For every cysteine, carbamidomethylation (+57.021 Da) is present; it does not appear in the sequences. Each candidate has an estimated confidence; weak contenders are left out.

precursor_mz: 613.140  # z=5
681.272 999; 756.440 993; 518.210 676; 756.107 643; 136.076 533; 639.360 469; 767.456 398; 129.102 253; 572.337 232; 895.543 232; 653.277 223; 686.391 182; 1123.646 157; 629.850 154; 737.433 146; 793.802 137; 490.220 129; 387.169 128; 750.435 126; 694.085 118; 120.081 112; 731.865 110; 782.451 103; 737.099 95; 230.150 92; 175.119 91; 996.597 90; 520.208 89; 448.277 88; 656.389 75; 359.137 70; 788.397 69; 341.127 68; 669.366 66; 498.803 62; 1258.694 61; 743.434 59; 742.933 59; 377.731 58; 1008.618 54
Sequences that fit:
1) MISGMYLGEIVRNILIDFTKKGFLFR | high, 99%
PTMs: none; Molecular formula: C143H229N35O35S2; Calculated mass: 3060.6657 Da; Explained intensity: 62%; Residues the ladder does not order: M1-Y6, V11-I14, G22-F25
Labelled peaks: 756.44 y19^3+i, 756.11 y19^3, 136.08 immonium Y, 639.36 y5, 767.46 y6, 572.34 y9^2, 895.54 y7, 686.39 y11^2, 629.85 y10^2, 737.43 y18^3+i, 793.80 y20^3, 750.44 y6-17, 694.09 y17^3, 120.08 immonium F, 737.10 y18^3, 230.15 internal TK, 175.12 y1, 996.60 y8, 448.28 y7^2, 656.39 y16^3, 498.80 y8^2, 1258.69 y10, 743.43 y12^2+i, 742.93 y12^2

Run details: Sample from Homo sapiens. Proteins were digested with trypsin. Fragmentation method: HCD.